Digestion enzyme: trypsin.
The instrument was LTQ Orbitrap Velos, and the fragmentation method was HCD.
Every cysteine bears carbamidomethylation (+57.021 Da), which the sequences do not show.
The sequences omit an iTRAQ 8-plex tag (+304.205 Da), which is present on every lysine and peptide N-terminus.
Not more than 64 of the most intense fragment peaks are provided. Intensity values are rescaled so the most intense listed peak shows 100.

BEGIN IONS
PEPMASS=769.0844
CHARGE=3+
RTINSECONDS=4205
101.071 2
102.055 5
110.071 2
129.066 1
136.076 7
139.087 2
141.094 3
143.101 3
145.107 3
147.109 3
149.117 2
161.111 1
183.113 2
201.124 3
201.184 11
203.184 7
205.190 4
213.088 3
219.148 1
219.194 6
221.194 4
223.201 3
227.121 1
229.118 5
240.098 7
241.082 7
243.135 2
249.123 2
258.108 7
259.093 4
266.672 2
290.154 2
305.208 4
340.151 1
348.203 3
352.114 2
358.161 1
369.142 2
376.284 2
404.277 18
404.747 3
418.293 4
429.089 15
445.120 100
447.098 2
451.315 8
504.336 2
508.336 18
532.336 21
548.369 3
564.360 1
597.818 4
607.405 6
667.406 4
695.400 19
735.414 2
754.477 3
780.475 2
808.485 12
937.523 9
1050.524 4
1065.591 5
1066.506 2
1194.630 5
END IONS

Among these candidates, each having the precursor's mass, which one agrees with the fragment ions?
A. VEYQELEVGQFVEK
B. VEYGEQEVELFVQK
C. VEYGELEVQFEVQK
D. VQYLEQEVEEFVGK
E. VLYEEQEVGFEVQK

The answer is D, VQYLEQEVEEFVGK. Matched b and y ions by option: 2 for A, 2 for B, 2 for C, 11 for D and 2 for E.

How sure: secure
Explained peaks:
101.071	immonium Q
102.055	immonium E
136.076	immonium Y
305.208	intact tag
340.151	EVE-H2O internal
358.161	EVE internal
376.284	a1+
404.277	b1+
451.315	y1+
504.336	a2+
508.336	y2+
532.336	b2+
607.405	y3+
667.406	a3+
695.400	b3+
754.477	y4+
808.485	b4+
937.523	b5+
1065.591	b6+
1194.630	b7+